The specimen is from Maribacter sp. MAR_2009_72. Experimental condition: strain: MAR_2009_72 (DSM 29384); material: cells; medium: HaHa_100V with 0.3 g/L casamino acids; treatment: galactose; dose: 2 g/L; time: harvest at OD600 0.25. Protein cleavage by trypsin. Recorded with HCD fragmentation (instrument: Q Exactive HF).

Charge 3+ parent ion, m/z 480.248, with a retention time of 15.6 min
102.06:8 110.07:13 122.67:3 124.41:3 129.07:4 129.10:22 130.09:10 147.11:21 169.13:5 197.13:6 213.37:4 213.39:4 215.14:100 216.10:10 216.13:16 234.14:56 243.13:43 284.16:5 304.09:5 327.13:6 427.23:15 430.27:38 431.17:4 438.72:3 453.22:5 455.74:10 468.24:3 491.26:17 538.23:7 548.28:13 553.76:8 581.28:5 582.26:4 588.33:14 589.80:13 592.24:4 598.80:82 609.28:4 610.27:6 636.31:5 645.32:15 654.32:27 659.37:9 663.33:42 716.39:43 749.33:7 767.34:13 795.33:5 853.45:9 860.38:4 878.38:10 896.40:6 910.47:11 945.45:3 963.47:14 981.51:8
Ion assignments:
147.11	y1+
234.14	y2+
430.27	y4+
588.33	y6+
659.37	y7+
716.39	y8+
853.45	y9+
427.23	y9++
910.47	y10+
455.74	y10++
981.51	y11+
491.26	y11++
548.28	y12++
598.80	y13++
663.33	y14++
243.13	b2+
553.76	b12++
129.10	y1-H2O+
130.09	y1-NH3+
216.13	y2-H2O+
589.80	y13-H2O++
654.32	y14-H2O++
215.14	a2+
129.07	AG internal
169.13	PV-CO internal
197.13	PV internal
216.10	TN internal
284.16	PVS internal
102.06	Imm-E
110.07	Imm-H
Call: IETNAGHGAGTPVSK
P(correct): 0.99
Elemental formula: C60H99N19O22
Theoretical neutral mass: 1437.7212 Da
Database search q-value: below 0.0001
Measured neutral mass: 1437.722 Da